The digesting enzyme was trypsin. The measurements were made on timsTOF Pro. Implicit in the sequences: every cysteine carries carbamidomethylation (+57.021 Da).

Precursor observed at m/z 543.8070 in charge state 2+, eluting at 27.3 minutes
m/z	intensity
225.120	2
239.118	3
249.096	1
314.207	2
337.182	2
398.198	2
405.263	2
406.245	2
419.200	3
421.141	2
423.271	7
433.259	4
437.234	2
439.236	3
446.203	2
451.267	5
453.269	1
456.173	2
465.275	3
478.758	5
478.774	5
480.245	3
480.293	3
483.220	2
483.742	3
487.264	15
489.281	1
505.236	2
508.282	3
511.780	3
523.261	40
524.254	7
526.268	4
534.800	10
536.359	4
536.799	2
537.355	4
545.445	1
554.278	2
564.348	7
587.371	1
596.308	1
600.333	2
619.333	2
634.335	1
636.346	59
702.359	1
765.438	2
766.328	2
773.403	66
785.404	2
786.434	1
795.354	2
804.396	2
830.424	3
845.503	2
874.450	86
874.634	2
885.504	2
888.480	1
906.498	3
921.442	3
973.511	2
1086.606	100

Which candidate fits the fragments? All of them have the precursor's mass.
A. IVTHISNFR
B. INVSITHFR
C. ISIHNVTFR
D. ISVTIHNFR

Result: A, IVTHISNFR. Matched b and y ions by option: 9 for A, 3 for B, 7 for C and 3 for D.

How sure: firm
What each peak is:
523.261	y4
636.346	y5
773.403	y6
874.450	y7
973.511	y8
487.264	y8(2+)
314.207	b3
451.267	b4
564.348	b5
419.200	y3-NH3
433.259	b4-H2O
423.271	a4
534.800	parent-H2O(2+)
1086.606	parent